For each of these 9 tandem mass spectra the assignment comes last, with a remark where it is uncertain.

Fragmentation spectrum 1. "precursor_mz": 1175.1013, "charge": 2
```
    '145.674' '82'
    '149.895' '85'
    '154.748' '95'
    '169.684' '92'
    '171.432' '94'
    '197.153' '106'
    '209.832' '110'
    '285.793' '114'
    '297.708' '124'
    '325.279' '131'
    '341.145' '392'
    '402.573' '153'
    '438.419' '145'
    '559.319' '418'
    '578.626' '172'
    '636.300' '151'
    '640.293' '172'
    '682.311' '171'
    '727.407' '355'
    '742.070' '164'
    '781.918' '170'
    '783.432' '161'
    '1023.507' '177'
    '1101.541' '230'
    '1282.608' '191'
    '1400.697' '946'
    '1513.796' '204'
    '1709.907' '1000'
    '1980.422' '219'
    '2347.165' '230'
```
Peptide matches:
  IADPDQPVLWLDQMPAPSLSR	90%
Modified residues: none
Bonds covered: 6 of 20
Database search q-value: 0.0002
Protein: Tetratricopeptide repeat domain 13 (Ttc13, A0A1L1SSC7)
Fragment matches: internal PDQ (341.145) | y5 (559.319) | b6 (640.293) | y7 (727.407) | y10 (1101.541) | y12 (1400.697) | y13 (1513.796) | y15 (1709.907)

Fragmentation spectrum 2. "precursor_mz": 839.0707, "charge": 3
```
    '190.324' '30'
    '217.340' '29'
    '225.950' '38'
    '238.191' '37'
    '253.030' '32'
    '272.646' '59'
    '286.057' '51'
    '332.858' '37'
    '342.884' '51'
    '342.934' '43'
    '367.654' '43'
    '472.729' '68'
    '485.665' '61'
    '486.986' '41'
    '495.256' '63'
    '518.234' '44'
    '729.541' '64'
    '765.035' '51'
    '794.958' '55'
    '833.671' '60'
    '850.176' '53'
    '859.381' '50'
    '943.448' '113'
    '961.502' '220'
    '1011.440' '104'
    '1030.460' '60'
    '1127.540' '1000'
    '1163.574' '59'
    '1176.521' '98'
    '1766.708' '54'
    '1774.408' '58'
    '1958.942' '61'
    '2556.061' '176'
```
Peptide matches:
  NPSSEEINSAFVIPSPTSYSNFK	60%
Fragment matches: y4 (495.256) | y8 (943.448) | b10-H2O (1011.440) | y10 (1127.540) | b11 (1176.521)

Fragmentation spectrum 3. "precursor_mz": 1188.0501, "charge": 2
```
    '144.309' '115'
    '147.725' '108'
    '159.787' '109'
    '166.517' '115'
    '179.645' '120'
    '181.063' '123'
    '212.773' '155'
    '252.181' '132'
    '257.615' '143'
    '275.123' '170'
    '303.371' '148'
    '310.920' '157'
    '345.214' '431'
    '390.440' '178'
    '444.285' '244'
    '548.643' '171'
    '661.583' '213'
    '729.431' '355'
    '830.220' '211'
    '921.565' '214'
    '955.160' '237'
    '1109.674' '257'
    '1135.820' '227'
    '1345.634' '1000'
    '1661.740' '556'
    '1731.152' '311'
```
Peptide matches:
  LESGLTNGEEPMDQDLSDVPTK	60%
Fragment matches: y3 (345.214) | y4 (444.285) | y12 (1345.634)

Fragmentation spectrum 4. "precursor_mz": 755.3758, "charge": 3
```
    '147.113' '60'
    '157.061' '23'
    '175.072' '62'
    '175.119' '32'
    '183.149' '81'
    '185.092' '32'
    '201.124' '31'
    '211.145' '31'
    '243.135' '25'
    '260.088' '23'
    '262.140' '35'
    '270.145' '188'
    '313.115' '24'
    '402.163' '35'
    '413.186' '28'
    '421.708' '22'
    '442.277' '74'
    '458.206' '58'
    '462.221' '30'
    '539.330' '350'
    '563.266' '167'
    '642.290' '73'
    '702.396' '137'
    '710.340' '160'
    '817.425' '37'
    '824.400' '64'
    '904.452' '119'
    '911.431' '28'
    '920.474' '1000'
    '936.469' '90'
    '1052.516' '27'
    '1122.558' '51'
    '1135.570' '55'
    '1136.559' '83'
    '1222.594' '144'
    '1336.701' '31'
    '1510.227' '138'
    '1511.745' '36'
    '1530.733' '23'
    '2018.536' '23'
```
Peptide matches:
  SSLPSPMSAALSSQPLFTAEDK	90%
Modified residues: none
Bonds covered: 9 of 21
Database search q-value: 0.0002
Protein: Eukaryotic translation initiation factor 4 gamma 3 (Eif4g3, Q80XI3)
Fragment matches: y1 (147.113) | b2-H2O (157.061) | b2 (175.072) | internal LP-CO (183.149) | internal PS (185.092) | internal SL (201.124) | internal LP (211.145) | y2 (262.140) | b3-H2O (270.145) | internal PSPM (413.186) | internal PMSAA (458.206) | y4 (462.221) | y5 (563.266) | y6 (710.340) | b10-H2O (911.431) | y8 (920.474) | y10 (1135.570) | y11 (1222.594)

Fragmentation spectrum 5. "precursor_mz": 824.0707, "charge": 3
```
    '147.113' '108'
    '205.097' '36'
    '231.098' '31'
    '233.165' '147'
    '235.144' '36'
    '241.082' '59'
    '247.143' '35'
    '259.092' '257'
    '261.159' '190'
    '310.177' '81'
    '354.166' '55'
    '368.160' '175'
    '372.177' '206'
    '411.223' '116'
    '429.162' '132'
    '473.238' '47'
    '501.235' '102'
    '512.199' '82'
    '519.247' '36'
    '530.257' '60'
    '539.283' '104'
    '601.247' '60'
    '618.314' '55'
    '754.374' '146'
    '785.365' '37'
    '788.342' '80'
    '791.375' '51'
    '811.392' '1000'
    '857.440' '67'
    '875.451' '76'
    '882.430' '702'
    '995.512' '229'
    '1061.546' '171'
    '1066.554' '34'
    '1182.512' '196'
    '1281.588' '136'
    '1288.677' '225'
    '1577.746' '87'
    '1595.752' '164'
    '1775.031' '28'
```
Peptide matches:
  EELFVGSLPSEDTALAGSQGATYK	99%
Modified residues: none
Bonds covered: 14 of 23
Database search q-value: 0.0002
Protein: Nucleolar complex protein 4 homolog (Noc4l, Q8BHY2)
Fragment matches: y1 (147.113) | a2 (231.098) | internal LF-CO (233.165) | b2-H2O (241.082) | internal FV (247.143) | b2 (259.092) | internal LF (261.159) | y2 (310.177) | b3-H2O (354.166) | b3 (372.177) | y3 (411.223) | internal PSED (429.162) | b4-H2O (501.235) | b4 (519.247) | y5 (539.283) | internal PSEDTA (601.247) | b5 (618.314) | y7 (754.374) | y8 (811.392) | b8-H2O (857.440) | b8 (875.451) | y9 (882.430) | y10 (995.512) | y11 (1066.554) | y16-H2O (1577.746) | y16 (1595.752)

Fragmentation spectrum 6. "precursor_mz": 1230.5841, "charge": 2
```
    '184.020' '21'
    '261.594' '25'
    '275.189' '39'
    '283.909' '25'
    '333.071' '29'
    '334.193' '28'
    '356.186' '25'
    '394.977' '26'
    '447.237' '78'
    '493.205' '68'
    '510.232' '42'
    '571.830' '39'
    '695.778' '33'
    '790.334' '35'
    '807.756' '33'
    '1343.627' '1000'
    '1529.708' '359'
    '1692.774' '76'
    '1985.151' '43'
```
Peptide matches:
  LGGNGQLQYWPFSSSDLYNWK	60%
Fragment matches: y3 (447.237) | b6-NH3 (510.232) | y11 (1343.627) | y12 (1529.708) | y13 (1692.774)

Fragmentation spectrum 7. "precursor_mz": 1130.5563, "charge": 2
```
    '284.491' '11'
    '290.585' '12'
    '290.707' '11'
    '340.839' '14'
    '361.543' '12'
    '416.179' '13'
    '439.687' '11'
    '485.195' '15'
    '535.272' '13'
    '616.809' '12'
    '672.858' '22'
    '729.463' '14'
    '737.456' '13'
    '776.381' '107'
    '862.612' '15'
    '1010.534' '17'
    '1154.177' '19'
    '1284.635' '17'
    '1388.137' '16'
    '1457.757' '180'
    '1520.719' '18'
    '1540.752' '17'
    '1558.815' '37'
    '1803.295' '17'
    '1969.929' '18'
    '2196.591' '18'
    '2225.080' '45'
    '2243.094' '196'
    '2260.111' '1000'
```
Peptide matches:
  EAQSSQATPLQTNKPGSSEATK	60%
Fragment matches: b4 (416.179) | b5-H2O (485.195) | y5 (535.272) | y8 (776.381) | y14 (1457.757) | y15 (1558.815) | prec (2260.111)

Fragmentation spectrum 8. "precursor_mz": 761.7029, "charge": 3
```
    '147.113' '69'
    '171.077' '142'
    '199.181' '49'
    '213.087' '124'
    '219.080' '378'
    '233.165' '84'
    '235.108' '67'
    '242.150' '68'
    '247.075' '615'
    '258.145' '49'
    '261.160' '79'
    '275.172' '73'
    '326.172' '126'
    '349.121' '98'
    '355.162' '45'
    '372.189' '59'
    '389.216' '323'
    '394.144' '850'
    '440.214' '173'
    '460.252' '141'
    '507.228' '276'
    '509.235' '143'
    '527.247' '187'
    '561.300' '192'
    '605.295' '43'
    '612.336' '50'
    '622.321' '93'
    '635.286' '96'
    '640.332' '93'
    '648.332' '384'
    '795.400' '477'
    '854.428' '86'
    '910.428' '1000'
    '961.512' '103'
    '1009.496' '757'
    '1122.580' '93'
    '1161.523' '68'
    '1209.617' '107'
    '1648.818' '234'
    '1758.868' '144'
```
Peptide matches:
  DMFLQPDLNSLVDFSTANQK	99%
Modified residues: none
Bonds covered: 15 of 19
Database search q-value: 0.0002
Protein: Myb-binding protein 1A (Mybbp1a, Q7TPV4)
Fragment matches: y1 (147.113) | internal PD (213.087) | a2 (219.080) | internal FL-CO (233.165) | internal FS (235.108) | internal LQ (242.150) | b2 (247.075) | y2-NH3 (258.145) | internal FL (261.160) | y2 (275.172) | internal PDL (326.172) | y3-NH3 (372.189) | y3 (389.216) | b3 (394.144) | internal PDLN (440.214) | y4 (460.252) | b4 (507.228) | internal PDLNS (527.247) | y5 (561.300) | b5 (635.286) | internal PDLNSL (640.332) | y6 (648.332) | y7 (795.400) | y8 (910.428) | y9 (1009.496) | y10 (1122.580) | b10 (1161.523) | y11 (1209.617) | y15 (1648.818) | y16-H2O (1758.868)

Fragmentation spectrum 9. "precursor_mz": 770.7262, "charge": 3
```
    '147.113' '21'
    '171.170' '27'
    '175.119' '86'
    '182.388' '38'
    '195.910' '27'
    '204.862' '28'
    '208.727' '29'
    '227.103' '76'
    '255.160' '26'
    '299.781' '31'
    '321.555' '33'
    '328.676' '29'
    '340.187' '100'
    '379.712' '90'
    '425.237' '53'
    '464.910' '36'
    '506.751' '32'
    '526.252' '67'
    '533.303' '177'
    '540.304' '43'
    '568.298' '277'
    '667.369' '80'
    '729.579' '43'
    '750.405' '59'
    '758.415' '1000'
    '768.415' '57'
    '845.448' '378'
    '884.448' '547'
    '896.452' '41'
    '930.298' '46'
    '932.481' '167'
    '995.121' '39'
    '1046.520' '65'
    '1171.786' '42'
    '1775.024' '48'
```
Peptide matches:
  VPEIEVTVEGPNNSSPQTSAVR	90%
Modified residues: none
Bonds covered: 9 of 21
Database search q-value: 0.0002
Protein: General transcription factor II-I (Gtf2i, Q9ESZ8)
Fragment matches: y1 (175.119) | internal PE (227.103) | internal PEI (340.187) | y7²⁺ (379.712) | y5 (533.303) | a5 (540.304) | b5 (568.298) | b6 (667.369) | b7-H2O (750.405) | y7 (758.415) | b7 (768.415) | y8 (845.448) | y9 (932.481) | y10 (1046.520)

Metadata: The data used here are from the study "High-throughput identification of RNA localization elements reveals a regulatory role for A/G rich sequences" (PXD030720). In terms of species, the sample is from Mus musculus. Digested with trypsin. The experiment used Q Exactive HF as its mass spectrometer. Processing: isotope clusters collapsed and converted to charge 1; other peaks left as measured.